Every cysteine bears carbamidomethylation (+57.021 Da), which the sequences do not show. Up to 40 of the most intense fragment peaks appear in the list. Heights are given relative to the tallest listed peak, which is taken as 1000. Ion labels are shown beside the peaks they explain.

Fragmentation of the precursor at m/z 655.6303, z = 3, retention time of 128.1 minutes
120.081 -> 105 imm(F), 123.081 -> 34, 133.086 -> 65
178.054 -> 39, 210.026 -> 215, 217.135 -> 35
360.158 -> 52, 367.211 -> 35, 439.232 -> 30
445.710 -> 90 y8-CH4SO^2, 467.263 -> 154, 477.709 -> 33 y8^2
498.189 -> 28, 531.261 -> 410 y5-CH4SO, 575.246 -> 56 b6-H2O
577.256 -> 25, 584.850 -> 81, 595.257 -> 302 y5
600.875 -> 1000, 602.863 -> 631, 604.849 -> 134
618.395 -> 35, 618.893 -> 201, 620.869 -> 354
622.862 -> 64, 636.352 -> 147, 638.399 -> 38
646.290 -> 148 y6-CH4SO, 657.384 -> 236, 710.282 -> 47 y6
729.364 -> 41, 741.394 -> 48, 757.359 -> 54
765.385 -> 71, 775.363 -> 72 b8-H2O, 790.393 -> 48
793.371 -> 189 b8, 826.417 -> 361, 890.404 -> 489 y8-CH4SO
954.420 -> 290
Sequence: TGETGFLSFAPFDPM(ox)GM(ox)K (confidence 0.60)
Neutral mass: 1963.869 Da

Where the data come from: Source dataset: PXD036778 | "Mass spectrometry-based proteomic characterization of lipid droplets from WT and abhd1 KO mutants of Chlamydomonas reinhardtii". Sample origin: Chlamydomonas reinhardtii. Conditions of this sample: material: isolated lipid droplets; treatment: nitrogen starvation; genotype: abhd1-2 knockout. Digestion of the proteins employed trypsin. MS instrument: Q Exactive HF.